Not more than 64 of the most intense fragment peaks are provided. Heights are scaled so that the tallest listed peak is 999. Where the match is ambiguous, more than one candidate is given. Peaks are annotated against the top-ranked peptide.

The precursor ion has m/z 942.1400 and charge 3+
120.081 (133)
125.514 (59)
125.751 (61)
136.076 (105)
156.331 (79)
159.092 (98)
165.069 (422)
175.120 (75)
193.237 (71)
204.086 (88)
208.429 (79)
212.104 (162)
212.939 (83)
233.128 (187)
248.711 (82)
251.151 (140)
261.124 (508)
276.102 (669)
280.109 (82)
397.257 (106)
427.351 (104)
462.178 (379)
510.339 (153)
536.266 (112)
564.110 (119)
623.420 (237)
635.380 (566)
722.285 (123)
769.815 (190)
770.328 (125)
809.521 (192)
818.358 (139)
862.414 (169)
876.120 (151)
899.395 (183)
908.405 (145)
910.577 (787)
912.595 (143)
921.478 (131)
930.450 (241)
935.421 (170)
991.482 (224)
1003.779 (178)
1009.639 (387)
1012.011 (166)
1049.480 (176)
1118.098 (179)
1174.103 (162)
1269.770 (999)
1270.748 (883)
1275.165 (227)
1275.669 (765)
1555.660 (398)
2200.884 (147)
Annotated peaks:
  397.257 y_3 +HIK
  510.339 y_4 +L
  623.420 y_5 +I
  809.521 y_7 +SV
  910.577 y_8 +T
  1009.639 y_9 +V
  1269.770 y_11 +PY
  635.380 y_11^2+
  1118.098 y_20^2+
  1275.165 y_22^2+ +WQ
  276.102 b_2 +M(+15.99)Q
  462.178 b_3 +W
  1555.660 b_13
  908.405 b_15^2+ +PY
  212.104 b_2-CH4SO
  769.815 b_13-NH3^2+
  818.358 b_14-NH3^2+
  899.395 b_15-H2O^2+
  233.128 int. PY-CO
  251.151 int. LH
  261.124 int. PY
  136.076 immonium Y
  159.092 immonium W
Putative peptide: M(+15.99)QWQNVEHVGDQSPYVTSVILHIK [fairly confident]
Chemical formula: C126H194N34O38S
Calculated mass: 2823.4014 Da
Mass error: -1.1 ppm
Protein: Vacuolar protein sorting-associated protein 53 homolog (VPS53, Q5VIR6)
Observed mass: 2823.398 Da
Residues the ladder does not order: M1-Q2, N5-S13, P14-Y15, S18-V19, H22-K24

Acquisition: Sample source (organism): Homo sapiens. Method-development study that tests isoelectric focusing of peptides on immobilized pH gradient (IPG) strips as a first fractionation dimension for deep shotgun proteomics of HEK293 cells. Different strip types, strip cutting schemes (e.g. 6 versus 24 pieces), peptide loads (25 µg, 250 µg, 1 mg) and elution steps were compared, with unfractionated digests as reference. Conditions of this sample: run type: fraction series; strain: HEK293; material: cells; dose: 250 µg peptide; fraction: 04. Proteolytic enzyme: trypsin. Fragmentation was done with HCD.